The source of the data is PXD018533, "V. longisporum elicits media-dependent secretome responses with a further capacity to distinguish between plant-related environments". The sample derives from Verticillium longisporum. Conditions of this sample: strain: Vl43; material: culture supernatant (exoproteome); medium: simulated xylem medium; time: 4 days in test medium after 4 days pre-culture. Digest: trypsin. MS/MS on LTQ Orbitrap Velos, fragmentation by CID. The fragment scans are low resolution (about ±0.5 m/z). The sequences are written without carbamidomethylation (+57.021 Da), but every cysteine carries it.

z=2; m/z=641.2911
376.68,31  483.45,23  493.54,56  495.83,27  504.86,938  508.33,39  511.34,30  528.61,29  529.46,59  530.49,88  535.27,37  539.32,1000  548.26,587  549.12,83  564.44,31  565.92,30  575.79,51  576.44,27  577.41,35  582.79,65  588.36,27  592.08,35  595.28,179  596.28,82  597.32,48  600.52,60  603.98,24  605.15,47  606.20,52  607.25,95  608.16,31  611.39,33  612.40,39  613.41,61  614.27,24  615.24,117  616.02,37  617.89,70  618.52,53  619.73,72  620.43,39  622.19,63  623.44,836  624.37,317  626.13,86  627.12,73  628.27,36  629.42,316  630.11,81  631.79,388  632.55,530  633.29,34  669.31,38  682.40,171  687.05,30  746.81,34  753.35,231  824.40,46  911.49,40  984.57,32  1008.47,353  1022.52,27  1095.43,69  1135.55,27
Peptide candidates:
1. VSSPSAASSCNSK | 99%
Modifications: only the fixed ones
Molecular formula: C49H84N16O22S
Mass error: +0.8 ppm
Bonds covered: 9 of 12
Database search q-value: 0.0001
Residues the ladder does not order: V1-S2, C10-S12
Peak assignments: 508.33 is y4 | 595.28 is y5 +S | 682.40 is y6 +S | 753.35 is y7 +A | 824.40 is y8 +A | 911.49 is y9 +S | 1008.47 is y10 +P | 504.86 is y10(2+) | 1095.43 is y11 +S | 548.26 is y11(2+) | 1135.55 is b12 | 511.34 is b6-H2O | 669.31 is b8-H2O | 632.55 is prec-H2O(2+) | 596.28 is y5 13C